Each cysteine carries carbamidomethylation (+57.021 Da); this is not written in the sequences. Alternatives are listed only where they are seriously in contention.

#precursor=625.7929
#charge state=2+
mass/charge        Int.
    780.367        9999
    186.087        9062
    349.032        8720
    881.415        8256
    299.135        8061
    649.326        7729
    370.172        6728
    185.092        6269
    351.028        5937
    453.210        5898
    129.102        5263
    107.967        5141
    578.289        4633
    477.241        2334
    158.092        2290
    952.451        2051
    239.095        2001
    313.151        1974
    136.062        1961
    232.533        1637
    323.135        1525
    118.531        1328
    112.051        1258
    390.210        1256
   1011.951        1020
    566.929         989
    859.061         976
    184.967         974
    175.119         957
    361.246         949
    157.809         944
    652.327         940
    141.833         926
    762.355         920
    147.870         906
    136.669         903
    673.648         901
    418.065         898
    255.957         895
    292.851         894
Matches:
1. (+42.01)-AANATMATSGSAR (0.99)
Modifications: acetylation on the N-terminus
Chemical formula: C48H83N17O20S
Precursor mass error: -0.7 ppm
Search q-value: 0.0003
From protein: Eukaryotic initiation factor 4A-III (Eif4a3, Q91VC3)
Position in protein: 2-14
Neutral mass: 1249.571 Da
Identified fragments: 780.367 y(8)+, 186.087 internal AN, 881.415 y(9)+, 299.135 b(3)+, 649.326 y(7)+, 370.172 b(4)+, 185.092 b(2)+, 453.210 b(5)-H2O+, 578.289 y(6)+, 477.241 y(5)+, 158.092 y(1)-NH3+, 952.451 y(10)+, 390.210 y(4)+, 175.119 y(1)+, 762.355 y(8)-H2O+

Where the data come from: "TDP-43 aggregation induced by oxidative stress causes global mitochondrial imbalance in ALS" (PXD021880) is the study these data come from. The specimen is from Mus musculus. The protease used was trypsin. Mass spectrometer used: Q Exactive HF. These are deconvoluted peaks, so an ion of higher charge, the precursor included, can appear at its 1+ m/z.